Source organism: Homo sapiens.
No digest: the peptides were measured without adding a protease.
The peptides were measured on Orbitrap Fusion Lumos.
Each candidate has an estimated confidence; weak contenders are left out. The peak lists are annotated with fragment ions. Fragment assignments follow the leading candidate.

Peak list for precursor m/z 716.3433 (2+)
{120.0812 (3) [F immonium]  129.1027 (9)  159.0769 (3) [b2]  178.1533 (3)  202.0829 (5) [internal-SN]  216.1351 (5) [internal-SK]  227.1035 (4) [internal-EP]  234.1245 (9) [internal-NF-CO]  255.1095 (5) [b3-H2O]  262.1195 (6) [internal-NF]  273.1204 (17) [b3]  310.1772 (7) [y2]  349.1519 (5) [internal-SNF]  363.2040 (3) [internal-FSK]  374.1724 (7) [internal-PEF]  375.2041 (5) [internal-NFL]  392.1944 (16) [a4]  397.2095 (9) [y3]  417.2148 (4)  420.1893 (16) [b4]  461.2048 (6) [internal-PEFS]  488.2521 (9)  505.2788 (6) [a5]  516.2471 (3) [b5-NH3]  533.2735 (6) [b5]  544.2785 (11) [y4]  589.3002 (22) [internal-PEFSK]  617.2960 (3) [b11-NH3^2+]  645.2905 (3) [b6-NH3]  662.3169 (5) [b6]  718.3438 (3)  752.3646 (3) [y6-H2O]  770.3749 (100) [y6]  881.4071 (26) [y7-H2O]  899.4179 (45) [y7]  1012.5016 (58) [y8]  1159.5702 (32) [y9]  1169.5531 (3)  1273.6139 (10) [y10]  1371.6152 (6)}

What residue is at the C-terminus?
Y = tyrosine.

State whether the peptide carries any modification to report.
No, none to report.

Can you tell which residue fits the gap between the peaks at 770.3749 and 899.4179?
The residue mass of glutamate (E) is 129.0426, which matches the gap of 129.0430.

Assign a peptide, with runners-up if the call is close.
#1 ASNFLEPEFSKY, confident

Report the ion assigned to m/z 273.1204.
It is b3 at m/z 273.1204: the first 3 residues (ASN), charge 1+.

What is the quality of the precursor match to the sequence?
By calculation the m/z is 716.3432, which means an error of +0.2 ppm.

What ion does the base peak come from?
Identity of m/z 770.3749: y6 - the last 6 residues (PEFSKY), charge 1+.